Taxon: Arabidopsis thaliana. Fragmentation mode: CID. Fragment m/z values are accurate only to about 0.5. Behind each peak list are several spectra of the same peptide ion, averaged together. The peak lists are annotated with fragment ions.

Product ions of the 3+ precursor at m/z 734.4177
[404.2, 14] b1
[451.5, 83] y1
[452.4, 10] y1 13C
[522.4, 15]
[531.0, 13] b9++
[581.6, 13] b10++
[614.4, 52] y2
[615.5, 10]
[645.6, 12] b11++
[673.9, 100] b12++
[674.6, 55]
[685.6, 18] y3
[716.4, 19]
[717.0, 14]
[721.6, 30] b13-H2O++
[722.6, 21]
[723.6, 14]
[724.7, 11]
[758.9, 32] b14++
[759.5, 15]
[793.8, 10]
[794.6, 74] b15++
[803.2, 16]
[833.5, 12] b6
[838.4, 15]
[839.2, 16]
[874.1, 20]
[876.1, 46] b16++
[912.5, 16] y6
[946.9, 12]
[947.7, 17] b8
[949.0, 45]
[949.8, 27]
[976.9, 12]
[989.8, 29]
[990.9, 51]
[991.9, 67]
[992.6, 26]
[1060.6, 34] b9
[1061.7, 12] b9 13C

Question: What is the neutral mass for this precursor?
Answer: 2200.231 Da = 3 × (m/z − 1.00728).

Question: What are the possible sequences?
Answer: (itraq8)-VAASEAGGITQGIGAYK(itraq8) (secure)

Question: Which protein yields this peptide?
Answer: Translation initiation factor IF-2, chloroplastic (At1g17220, Q9SHI1), residues 526 to 542.

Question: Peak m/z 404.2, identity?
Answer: For m/z 404.2, the assignment is b1: the first residue (V), charge 1+.

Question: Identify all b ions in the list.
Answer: b1, b6, b8, b9, b10, b11, b12, b14, b15 and b16.